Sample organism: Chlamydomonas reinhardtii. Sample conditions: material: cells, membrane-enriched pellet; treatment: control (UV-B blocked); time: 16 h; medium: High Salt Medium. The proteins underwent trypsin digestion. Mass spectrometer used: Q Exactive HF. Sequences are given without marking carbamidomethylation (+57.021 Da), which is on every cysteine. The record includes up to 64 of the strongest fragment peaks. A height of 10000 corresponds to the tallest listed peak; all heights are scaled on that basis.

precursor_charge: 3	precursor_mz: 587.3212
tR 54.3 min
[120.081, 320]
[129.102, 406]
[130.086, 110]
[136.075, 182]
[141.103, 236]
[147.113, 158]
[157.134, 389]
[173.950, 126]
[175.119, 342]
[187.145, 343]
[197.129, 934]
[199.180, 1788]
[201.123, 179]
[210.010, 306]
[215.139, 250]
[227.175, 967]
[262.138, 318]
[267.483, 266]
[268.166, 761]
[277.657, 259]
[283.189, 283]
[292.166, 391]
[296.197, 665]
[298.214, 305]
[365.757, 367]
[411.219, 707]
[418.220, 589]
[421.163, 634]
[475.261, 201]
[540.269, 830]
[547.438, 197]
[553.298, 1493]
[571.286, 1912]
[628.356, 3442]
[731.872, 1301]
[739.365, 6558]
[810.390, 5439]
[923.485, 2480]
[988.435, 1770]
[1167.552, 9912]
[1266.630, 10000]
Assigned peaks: 1266.63: y11; 1167.55: y10; 739.37: y6; 810.39: y7; 923.49: y8; 199.18: a2; 553.30: y4; 731.87: y13++; 227.18: b2; 197.13: internal-PV; 540.27: internal-PVVDE; 268.17: internal-APV; 296.20: internal-PVV; 129.10: y1-H2O; 292.17: internal-YK; 262.14: y2; 298.21: b3; 136.08: immonium Y; 147.11: y1; 130.09: y1-NH3
Shortlist:
* IIAPVVDEIAGEYKDK	0.99
Modified residues: none
Formula: C80H130N18O26
Monoisotopic mass: 1758.9404 Da
Precursor error: +0.8 ppm
Intensity explained: 77%
Organism: Chlamydomonas reinhardtii
Measured neutral mass: 1758.942 Da
Stretches of unproven order: P4-V5, D7-E8, G11-E12, Y13-K14